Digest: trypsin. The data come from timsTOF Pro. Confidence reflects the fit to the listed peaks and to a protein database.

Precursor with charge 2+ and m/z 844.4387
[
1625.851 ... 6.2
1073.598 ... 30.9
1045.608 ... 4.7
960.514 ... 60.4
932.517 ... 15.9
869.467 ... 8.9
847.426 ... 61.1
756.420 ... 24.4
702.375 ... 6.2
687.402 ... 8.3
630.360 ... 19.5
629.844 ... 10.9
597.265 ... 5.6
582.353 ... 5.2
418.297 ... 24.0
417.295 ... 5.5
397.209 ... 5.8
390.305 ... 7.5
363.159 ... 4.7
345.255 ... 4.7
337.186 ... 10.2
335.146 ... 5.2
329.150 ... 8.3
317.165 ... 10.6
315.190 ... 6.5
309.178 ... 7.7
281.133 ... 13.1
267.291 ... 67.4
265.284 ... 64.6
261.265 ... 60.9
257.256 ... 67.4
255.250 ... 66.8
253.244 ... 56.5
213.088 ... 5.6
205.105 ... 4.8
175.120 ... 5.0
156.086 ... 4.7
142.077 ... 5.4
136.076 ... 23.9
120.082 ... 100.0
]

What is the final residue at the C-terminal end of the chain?
Y = tyrosine.

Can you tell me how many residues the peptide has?
The peptide is 12 residues long.

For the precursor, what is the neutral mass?
It comes to 1686.863 Da, via (m/z − 1.00728) × 2.

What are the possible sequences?
[TMTpro]-LPDGC[Carbamidomethyl]LLQGTFY
ID confidence: 99%

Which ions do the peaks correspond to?
120.082 -> immonium F, 136.076 -> immonium Y, 329.150 -> y_2, 390.305 -> a_1, 418.297 -> b_1, 597.265 -> y_5-H2O, 687.402 -> b_4, 847.426 -> b_5, 932.517 -> a_6, 960.514 -> b_6, 1045.608 -> a_7, 1073.598 -> b_7